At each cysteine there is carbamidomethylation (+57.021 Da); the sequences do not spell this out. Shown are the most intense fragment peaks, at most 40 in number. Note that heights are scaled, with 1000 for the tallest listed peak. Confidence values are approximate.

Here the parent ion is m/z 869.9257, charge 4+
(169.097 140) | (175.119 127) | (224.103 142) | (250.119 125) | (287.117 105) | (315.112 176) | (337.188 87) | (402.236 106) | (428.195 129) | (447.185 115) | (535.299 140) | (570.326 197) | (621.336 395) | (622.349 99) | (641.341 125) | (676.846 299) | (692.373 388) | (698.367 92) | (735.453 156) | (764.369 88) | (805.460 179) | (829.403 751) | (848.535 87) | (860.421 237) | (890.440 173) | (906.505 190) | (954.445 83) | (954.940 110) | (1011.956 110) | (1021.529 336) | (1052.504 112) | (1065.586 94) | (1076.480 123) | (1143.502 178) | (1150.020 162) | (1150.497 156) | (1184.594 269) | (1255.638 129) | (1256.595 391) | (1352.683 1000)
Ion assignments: 175.12 y1, 535.30 y5, 764.37 y7, 954.45 y17++, 1011.96 y18++, 1076.48 y19++, 1150.02 y20++, 735.45 b7, 848.54 b8, 1065.59 b10, 954.94 y17++ isotope
Potential peptides:
- TRPLPGLLGCLFEDGLCRPAETCVNDGVFGR [0.90]
PTMs: only the fixed ones
Formula: C149H238N44O46S3
Explained intensity: 16%
Source protein: Protein tyrosine phosphatase receptor type N2 (PTPRN2, F1MDF8)
Position in protein: 29-59
Neutral mass: 3475.674 Da
Order not shown by the fragments: T1-L7, G9-C10, G15-V24, N25-D26, G27-G30

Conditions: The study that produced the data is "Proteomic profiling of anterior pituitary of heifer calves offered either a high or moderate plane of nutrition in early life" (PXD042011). The sample comes from Bos taurus. Experimental condition: material: anterior pituitary; treatment: high plane of nutrition; time: 21 weeks of age. Digest: trypsin. Instrument: Q Exactive HF; fragmentation: HCD.